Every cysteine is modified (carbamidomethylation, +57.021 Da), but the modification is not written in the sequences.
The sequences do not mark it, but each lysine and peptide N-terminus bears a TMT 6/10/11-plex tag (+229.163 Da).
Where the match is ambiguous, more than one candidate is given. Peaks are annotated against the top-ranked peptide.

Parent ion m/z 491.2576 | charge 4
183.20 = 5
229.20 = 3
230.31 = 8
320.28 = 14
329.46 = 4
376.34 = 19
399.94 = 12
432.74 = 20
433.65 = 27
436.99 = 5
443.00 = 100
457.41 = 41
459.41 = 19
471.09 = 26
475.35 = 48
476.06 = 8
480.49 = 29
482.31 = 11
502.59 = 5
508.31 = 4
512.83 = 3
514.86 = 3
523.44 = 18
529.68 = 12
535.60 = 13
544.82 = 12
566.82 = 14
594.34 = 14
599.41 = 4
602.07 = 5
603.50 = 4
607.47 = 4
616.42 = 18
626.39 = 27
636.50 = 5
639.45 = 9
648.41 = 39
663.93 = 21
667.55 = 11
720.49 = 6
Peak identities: 329.46 b1, 376.34 y1, 457.41 b2, 459.41 y5^2, 523.44 y2, 566.82 y8^2, 636.50 y3, 639.45 y9-18^2 or a4, 648.41 y9^2, 663.93 b10^2, 667.55 b4, 720.49 b11^2
Sequence: VQPIYGGTNEIM(+15.99)K + a calcium ion in place of two protons (+37.947 Da) (site open)
Est. probability: 90%
Alternative assignments: none
Species: Mus musculus

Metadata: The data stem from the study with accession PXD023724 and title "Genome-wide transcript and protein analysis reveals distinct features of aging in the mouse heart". Organism of origin: Mus musculus. Experimental condition: strain: Diversity Outbred; material: heart; mixed in run: 10 mice of ages 6, 12 and 18 months, both sexes. The digesting enzyme was trypsin. Acquired on Orbitrap Fusion with CID. Expect fragment mass errors of up to 0.5 m/z.